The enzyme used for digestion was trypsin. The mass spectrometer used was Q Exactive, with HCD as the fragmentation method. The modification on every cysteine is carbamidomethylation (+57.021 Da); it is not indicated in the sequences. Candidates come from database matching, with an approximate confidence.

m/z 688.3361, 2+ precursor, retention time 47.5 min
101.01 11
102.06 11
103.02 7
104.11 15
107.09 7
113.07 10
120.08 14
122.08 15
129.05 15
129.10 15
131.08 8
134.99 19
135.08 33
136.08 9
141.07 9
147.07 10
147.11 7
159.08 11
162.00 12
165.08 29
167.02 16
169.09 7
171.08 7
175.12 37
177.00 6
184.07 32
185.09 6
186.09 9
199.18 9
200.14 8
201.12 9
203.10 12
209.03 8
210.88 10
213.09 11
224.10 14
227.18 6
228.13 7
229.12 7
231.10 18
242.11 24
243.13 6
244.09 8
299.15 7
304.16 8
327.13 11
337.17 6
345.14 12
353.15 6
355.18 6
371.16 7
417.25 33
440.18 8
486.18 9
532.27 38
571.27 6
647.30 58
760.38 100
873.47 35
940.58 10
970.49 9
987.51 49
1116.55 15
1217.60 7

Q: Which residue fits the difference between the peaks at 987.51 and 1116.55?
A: The match is glutamate (E): gap 129.04, residue mass 129.04.

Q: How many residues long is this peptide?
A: A total of 12 residues.

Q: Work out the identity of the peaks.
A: 175.12 y1+, 304.16 y2+, 417.25 y3+, 532.27 y4+, 647.30 y5+, 760.38 y6+, 873.47 y7+, 987.51 y8+, 1116.55 y9+, 1217.60 y10+, 159.08 b2+, 970.49 y8-NH3+, 141.07 b2-H2O+, 242.11 b3-H2O+, 371.16 b4-H2O+, 486.18 b5-NH3+, 131.08 a2+, 199.18 internal LL-CO, 200.14 internal NL-CO, 201.12 internal LD-CO, 203.10 internal TE-CO, 213.09 internal TE-H2O, 227.18 internal LL, 228.13 internal NL, 229.12 internal LD, 231.10 internal TE, 243.13 internal LE, 244.09 internal EN, 327.13 internal TEN-H2O, 345.14 internal TEN, 102.06 imm. E

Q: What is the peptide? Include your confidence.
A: {"ASTENLLDDLER": "90%"}

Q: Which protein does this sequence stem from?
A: Uncharacterized protein (BOX15_Mlig007856g2, A0A267DYR8), residues 381 to 392 (not unique: other genes encoding it, 2).

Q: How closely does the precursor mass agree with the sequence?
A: The error is -3.7 ppm relative to the theoretical m/z of 688.3386.

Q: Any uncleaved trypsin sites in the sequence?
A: None present.